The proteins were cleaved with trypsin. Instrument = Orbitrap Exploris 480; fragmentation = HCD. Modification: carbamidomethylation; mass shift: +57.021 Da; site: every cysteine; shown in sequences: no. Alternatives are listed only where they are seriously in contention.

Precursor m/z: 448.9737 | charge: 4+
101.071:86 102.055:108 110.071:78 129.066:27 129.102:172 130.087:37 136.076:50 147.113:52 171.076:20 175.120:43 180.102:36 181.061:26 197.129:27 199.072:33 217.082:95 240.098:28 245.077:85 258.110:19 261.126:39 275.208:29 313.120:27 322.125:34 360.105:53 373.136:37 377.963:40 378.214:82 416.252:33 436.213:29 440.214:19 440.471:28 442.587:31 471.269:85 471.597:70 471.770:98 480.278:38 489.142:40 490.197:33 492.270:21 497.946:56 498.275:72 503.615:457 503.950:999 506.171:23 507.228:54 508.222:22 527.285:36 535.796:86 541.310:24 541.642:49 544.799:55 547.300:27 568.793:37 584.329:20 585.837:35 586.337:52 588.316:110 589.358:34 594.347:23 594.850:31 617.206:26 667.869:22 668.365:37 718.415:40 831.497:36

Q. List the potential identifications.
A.
1. IM(ox)DNQSEQLEGKEKK (99%)

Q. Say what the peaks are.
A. imm Q 101.07, imm E 102.06, y1-18 129.10, y1-17 130.09, y1 147.11, y5(3+) 197.13, b2 261.13, y2 275.21, y7(2+) 416.25, y8-18(2+) 471.27, y8-17(2+) 471.77, y8(2+) 480.28, b4 490.20, y9-18(2+) 535.80, y9(2+) 544.80, y10(2+) 588.32, y5 589.36, y6 718.42, y7 831.50

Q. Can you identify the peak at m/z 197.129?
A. The peak at m/z 197.129 is assigned to y5(3+), which represents the last 5 residues (GKEKK), charge 3+.

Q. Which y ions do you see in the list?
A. y1, y2, y5, y6, y7, y8, y9 and y10.

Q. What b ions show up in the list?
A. b2 and b4.

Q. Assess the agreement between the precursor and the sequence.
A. m/z calculated: 448.9741. Resulting error: -0.9 ppm.